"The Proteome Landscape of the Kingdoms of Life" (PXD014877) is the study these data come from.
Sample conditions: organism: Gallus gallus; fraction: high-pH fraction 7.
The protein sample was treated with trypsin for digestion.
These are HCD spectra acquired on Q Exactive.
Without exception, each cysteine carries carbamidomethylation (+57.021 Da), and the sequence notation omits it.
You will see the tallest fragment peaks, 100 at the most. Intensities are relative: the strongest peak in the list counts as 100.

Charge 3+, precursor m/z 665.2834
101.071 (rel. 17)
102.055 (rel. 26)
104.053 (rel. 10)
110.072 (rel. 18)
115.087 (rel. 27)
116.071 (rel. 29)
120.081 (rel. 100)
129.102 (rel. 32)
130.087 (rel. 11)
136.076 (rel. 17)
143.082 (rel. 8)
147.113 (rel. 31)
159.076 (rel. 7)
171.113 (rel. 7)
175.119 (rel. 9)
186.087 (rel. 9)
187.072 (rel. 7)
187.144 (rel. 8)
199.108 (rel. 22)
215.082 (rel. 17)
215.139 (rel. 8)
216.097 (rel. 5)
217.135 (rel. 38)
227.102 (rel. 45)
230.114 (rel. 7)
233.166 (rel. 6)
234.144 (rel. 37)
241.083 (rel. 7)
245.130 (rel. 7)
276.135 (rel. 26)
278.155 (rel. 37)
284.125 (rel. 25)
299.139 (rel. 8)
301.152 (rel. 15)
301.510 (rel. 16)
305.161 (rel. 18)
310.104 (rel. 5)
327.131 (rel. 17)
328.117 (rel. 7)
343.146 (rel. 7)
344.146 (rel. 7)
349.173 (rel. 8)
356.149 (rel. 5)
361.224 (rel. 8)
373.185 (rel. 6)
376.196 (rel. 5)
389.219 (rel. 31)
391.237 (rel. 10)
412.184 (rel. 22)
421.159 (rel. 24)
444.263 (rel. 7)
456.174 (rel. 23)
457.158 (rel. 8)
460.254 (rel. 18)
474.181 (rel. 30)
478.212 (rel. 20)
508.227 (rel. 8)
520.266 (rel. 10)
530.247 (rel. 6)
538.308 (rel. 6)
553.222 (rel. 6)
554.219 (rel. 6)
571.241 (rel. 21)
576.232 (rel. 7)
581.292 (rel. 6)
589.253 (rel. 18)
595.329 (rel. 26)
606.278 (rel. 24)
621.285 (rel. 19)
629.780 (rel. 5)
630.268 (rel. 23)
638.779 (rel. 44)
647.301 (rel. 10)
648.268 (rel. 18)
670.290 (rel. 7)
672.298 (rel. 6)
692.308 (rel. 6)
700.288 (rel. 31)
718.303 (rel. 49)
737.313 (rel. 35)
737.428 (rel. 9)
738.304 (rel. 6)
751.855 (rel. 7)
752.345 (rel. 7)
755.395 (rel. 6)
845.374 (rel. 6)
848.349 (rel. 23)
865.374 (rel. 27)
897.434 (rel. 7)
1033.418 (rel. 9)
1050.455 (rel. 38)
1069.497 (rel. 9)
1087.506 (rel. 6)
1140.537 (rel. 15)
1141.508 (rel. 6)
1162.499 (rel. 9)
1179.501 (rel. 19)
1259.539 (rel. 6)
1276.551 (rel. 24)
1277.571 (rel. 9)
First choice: QSEEPFPEGQQMQEDSK
Reliability: 0.99
Elemental formula: C82H124N22O34S; Calculated monoisotopic mass: 1992.8371 Da; Error: -4.4 ppm; Intensity explained: 59%; Source protein: C2H2-type domain-containing protein (LOC101749138, A0A8V1A2Z5); Residues: 170-186; Precursor neutral mass: 1992.828 Da; Stretches of unproven order: Q1-S2, G9-Q10
Ion assignments:
ion	m/z
y1	147.113
y2	234.144
y3	349.173
y4	478.212
y5	606.278
y6	737.313
y7	865.374
y9	1050.455
y10	1179.501
y11	1276.551
y11²⁺	638.779
b2	216.097
b4	474.181
b5	571.241
b6	718.303
y1-H2O	129.102
y1-NH3	130.087
y5-NH3	589.253
y7-NH3	848.349
y9-NH3	1033.418
y11-NH3	1259.539
y11-H2O²⁺	629.780
y11-NH3²⁺	630.268
b3-H2O	327.131
b3-NH3	328.117
b4-H2O	456.174
b4-NH3	457.158
b5-H2O	553.222
b5-NH3	554.219
b6-H2O	700.288
a1	101.071
internal-EG-CO	159.076
internal-GQ	186.087
internal-EG	187.072
internal-EP-CO	199.108
internal-PF-CO	217.135
internal-EP	227.102
internal-PF	245.130
internal-PEG	284.125
internal-PEGQ	412.184
imm E	102.055
imm M	104.053
imm F	120.081